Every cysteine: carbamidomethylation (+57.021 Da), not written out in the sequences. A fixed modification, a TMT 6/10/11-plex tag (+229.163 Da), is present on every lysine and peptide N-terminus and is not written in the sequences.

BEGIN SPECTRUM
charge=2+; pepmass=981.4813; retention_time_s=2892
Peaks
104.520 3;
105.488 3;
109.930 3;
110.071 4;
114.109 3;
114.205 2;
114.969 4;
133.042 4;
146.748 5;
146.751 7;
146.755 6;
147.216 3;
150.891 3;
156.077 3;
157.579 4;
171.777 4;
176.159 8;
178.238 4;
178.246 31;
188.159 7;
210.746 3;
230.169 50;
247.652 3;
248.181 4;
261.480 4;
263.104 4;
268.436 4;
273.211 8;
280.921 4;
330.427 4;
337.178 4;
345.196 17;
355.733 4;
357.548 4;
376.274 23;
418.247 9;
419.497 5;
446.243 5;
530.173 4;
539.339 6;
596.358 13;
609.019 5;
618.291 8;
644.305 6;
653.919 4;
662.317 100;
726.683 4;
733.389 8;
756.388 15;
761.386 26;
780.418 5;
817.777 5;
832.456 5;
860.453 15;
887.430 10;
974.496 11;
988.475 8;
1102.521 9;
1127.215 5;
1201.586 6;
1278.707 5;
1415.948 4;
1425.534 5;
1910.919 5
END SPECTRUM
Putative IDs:
#1 N[Deamidated]TTDVVNTMCGYK - firm
Modifications: deamidation on N1
Elemental formula: C77[13C]8H138N18[15N]2O28S2
Monoisotopic mass: 1960.9640 Da
Backbone bonds with an ion: 11 of 12
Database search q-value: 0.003
Peak identities: 376.274 = y1, 539.339 = y2, 596.358 = y3, 756.388 = y4, 887.430 = y5, 988.475 = y6, 1102.521 = y7, 1201.586 = y8, 345.196 = b1, 446.243 = b2, 662.317 = b4, 761.386 = b5, 860.453 = b6, 974.496 = b7, 644.305 = b4-18, 418.247 = a2, 733.389 = a5, 832.456 = a6, 133.042 = C(cam) immonium, 230.169 = cleaved tag

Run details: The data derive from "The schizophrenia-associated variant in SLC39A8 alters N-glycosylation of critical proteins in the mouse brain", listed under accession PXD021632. Recorded for this sample: organism: Mus musculus; material: cerebral cortex; time: adult; extract: N-glycopeptides (HILIC and multi-lectin enrichment, PNGase F deglycosylated); fraction: 8. Proteins were cut into peptides with trypsin. Setup: Orbitrap Fusion Lumos, HCD.